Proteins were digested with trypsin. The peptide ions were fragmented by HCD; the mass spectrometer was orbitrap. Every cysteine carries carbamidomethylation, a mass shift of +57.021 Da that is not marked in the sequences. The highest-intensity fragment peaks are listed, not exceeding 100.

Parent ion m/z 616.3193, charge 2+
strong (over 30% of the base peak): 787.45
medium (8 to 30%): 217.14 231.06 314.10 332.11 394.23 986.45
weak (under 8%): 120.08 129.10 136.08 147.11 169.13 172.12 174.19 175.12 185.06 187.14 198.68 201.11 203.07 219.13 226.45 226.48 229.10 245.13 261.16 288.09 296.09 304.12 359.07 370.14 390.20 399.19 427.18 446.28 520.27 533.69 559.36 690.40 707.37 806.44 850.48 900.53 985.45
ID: DDTLPMLTGIR (99%)
Modified residues: none
Mass error: -3.1 ppm
Backbone bonds with an ion: 7 of 10
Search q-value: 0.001
Observed mass: 1230.624 Da
Stretches of unproven order: T8-I10
Matched peaks:
* 787.45 = y7
* 332.11 = b3
* 314.10 = b3-H2O
* 217.14 = internal ML-CO
* 231.06 = b2
* 394.23 = y7^2
* 559.36 = y5
* 690.40 = y6
* 304.12 = a3
* 446.28 = y4
* 427.18 = b4-H2O
* 175.12 = y1
* 245.13 = internal ML
* 900.53 = y8
* 229.10 = internal PM
* 201.11 = internal PM-CO
* 203.07 = a2